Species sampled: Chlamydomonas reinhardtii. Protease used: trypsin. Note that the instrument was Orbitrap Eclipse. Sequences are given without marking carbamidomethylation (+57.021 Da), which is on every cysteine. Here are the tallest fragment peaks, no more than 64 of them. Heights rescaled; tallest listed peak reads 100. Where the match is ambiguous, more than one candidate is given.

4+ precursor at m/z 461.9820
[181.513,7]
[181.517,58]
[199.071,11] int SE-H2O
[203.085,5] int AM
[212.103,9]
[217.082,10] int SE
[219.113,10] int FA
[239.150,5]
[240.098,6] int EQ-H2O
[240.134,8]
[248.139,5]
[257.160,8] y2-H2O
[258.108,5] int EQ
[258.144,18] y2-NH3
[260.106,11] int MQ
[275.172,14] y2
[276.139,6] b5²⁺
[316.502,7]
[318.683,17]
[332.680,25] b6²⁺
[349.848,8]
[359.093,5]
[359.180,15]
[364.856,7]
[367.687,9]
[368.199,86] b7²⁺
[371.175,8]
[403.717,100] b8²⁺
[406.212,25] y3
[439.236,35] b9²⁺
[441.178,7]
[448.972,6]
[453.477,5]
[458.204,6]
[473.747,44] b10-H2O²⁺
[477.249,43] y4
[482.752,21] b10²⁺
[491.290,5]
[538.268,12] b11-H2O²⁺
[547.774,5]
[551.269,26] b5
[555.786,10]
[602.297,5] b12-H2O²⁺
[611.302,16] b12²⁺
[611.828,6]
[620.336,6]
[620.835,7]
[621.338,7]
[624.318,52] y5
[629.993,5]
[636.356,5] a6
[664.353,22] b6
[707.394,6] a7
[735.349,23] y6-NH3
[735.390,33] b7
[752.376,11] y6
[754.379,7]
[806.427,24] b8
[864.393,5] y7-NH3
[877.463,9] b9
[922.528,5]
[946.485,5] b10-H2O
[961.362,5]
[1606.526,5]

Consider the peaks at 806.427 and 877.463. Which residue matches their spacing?
Peak-to-peak difference 71.036; matches alanine (A), residue mass 71.037.

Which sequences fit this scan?
HRDAAIAAASEQFAMQK - 99%

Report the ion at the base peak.
Ion: b8²⁺. m/z: 403.717. Corresponds to the first 8 residues (HRDAAIAA), charge 2+.

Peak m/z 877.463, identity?
m/z 877.463 is assigned as b9, that is, the first 9 residues (HRDAAIAAA), charge 1+.

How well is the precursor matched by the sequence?
The calculated value is m/z 461.9823, and the resulting error is -0.6 ppm.